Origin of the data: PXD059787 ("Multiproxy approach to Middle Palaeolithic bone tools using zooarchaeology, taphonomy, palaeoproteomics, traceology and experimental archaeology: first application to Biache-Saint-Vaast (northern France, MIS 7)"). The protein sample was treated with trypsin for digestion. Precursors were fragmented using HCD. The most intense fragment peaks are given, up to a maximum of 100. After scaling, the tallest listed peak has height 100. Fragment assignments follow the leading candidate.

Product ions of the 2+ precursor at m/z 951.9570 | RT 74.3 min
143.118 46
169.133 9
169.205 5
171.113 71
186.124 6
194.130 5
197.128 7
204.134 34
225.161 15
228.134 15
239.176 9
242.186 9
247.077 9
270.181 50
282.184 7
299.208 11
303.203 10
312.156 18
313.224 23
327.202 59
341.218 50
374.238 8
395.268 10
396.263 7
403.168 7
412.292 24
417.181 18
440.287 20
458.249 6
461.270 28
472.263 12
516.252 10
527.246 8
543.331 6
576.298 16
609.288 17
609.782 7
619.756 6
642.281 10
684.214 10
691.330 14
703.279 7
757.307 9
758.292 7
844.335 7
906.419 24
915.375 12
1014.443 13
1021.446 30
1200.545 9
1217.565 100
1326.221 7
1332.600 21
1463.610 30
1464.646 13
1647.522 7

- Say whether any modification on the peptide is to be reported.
  Nope.

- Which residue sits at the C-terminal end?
  That is lysine (K).

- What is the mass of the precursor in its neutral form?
  1901.899 Da, from (m/z − 1.00728) × 2.

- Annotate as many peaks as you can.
  204.13  y2 +GK
576.30  y6
691.33  y7 +D
906.42  y9 +TN
1021.45  y10 +D
1217.57  y12 +PV
609.29  y12++
1332.60  y13 +D
171.11  b2 +VA
270.18  b3 +V
327.20  b4 +G
440.29  b5 +I
186.12  y2-H2O
1200.55  y12-NH3
143.12  a2
242.19  a3
299.21  a4
412.29  a5
169.13  int. PV-CO
197.13  int. PV
228.13  int. AVG
247.08  int. MD
312.16  int. DPV
341.22  int. AVGI
417.18  int. GIMD
527.25  int. PVDTN

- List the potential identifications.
  VAVGIMDPVDTNDSSPTGK
Posterior probability: 99%

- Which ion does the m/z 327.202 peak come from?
  Ion b4 is the peak at m/z 327.202: the first 4 residues (VAVG), charge 1+.